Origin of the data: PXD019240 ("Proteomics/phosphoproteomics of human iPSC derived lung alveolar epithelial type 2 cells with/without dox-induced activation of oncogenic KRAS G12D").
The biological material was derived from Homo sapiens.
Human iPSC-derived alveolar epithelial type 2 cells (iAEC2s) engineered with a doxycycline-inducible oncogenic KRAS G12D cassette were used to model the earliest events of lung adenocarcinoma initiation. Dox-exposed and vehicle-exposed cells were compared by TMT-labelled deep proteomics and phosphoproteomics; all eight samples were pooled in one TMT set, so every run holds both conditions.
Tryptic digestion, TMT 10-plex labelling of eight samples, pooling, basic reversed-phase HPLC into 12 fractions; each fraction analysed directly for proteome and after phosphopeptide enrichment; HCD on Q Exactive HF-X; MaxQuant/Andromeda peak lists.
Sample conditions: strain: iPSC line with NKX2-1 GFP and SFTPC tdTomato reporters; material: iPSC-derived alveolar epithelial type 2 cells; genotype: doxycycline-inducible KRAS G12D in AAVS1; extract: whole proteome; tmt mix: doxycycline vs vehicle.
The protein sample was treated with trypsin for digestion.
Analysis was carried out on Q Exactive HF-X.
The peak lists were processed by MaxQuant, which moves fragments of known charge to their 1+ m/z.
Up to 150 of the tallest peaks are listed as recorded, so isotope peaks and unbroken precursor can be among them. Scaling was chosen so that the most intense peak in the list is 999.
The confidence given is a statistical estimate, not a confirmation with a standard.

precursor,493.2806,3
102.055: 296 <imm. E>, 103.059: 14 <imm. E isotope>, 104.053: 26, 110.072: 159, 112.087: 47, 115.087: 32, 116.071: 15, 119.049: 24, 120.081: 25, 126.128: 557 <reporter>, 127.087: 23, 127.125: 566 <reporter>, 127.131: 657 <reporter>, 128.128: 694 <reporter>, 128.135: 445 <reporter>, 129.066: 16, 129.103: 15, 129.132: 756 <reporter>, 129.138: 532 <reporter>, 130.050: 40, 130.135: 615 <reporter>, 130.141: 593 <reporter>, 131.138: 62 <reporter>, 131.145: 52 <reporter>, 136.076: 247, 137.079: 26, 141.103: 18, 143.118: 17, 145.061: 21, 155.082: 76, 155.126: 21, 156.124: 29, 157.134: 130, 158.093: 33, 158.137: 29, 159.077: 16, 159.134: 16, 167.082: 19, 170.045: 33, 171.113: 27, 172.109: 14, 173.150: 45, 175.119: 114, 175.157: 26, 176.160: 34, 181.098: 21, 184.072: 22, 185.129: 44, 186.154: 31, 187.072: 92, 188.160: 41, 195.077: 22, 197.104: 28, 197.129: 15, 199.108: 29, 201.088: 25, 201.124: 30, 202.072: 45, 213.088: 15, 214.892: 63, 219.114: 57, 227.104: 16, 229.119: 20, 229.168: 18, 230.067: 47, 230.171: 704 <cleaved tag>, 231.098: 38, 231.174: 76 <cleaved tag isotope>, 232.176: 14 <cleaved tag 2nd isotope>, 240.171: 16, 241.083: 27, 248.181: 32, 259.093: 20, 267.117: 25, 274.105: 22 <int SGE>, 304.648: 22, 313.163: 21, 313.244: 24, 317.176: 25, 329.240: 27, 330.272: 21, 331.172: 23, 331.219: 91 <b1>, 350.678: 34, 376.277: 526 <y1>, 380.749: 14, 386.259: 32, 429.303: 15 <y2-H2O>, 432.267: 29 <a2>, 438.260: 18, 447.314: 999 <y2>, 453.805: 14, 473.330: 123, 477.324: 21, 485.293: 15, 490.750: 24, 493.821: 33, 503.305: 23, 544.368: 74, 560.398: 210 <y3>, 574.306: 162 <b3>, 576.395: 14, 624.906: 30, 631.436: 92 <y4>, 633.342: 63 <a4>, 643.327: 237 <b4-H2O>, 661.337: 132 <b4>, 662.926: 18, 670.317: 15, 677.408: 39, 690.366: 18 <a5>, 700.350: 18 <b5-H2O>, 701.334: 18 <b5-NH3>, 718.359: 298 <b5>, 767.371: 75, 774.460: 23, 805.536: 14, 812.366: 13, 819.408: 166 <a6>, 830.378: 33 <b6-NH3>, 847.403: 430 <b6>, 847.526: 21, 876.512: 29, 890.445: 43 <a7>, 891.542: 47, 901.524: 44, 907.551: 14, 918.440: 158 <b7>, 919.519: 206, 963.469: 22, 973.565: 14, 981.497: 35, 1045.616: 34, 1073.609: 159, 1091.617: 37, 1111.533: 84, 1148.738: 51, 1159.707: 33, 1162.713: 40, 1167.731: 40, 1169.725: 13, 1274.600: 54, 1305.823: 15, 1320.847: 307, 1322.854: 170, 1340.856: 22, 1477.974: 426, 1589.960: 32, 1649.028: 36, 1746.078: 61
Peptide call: [TMT6plex]-TENSGEALAK[TMT6plex]
Confidence in the match: 99%
Mods: a TMT 6/10/11-plex tag on the N-terminus and a TMT 6/10/11-plex tag on K10
Molecular formula: C57[13C]8H110N14[15N]2O22
Precursor error: +0.7 ppm
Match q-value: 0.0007